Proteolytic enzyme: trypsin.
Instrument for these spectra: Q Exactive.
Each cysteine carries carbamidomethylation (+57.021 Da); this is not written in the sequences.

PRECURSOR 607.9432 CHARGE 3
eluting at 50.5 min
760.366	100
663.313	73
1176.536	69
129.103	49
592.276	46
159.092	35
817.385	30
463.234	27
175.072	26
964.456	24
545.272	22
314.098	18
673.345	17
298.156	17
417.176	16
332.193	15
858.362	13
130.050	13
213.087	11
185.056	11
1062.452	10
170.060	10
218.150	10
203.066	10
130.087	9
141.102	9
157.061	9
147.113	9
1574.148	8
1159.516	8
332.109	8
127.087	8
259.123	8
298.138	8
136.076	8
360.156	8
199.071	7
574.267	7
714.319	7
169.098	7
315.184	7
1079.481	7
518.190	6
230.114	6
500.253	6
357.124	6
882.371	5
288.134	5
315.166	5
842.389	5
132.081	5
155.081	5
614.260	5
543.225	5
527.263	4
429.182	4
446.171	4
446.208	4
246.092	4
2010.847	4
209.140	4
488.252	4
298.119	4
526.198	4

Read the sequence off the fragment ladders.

Precursor record: m/z 607.9432 | charge 3+ | neutral mass 1820.808 Da.

y ladder from the C-terminus, baseline water + proton = 19.018:
y1 147.113: +128.095 = K
y2 218.150: +71.037 = A
y3 332.193: +114.043 = N
y4 463.234: +131.041 = M
y5 592.276: +129.042 = E
y6 663.313: +71.037 = A
y7 760.366: +97.053 = P
y8 817.385: +57.019 = G
y9 964.456: +147.071 = F
y10 1079.481: +115.025 = D
y11 1176.536: +97.055 = P
Step from the last y ion to MH+: 645.28 = an open gap

b series, read from the N-terminus, beginning at a proton (1.007):
b2 203.066: +202.059 = a gap consistent with A + M, or D + S
b3 332.109: +129.043 = E
b4 518.190: +186.081 = W
b? 858.362: +340.172 = an open gap
b? 1062.452: +204.090 = a gap consistent with F + G
b? 1159.516: +97.064 = P

The complement of y 1176.536 lies 128.10 from b 518.190: K

The steps fix [202.059]EWKPDFGPAEMNAK, where a mass stands for residues that they leave open.

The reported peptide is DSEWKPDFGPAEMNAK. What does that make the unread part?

- DS: calculated 202.059, observed 202.059
The whole peptide comes to 1820.804 Da, against 1820.808 measured.

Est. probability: 0.99
Identified fragments: internal-GP-28 at 127.087, y1-18 at 129.103, y1-17 at 130.087, internal-PA-28 at 141.102, y1 at 147.113, internal-GP at 155.081, W immonium at 159.092, internal-PA at 169.098, a2 at 175.072, b2-18 at 185.056, b2 at 203.066, internal-PD at 213.087, y2 at 218.150, internal-MN at 246.092, internal-PAE at 298.138, b3-18 at 314.098, y3-17 at 315.166, internal-WK at 315.184, b3 at 332.109, y3 at 332.193, internal-PDF at 360.156, internal-PDFG at 417.176, internal-PAEM at 429.182, internal-AEMN at 446.171, y4-17 at 446.208, y4 at 463.234, internal-KPDF at 488.252, b4 at 518.190, internal-WKPD at 527.263, internal-PAEMN at 543.225, y5-18 at 574.267, y5 at 592.276, internal-PAEMNA at 614.260, y6 at 663.313, y7 at 760.366, y8 at 817.385, b7 at 858.362, y9 at 964.456, b9 at 1062.452, y10 at 1079.481, b10 at 1159.516, y11 at 1176.536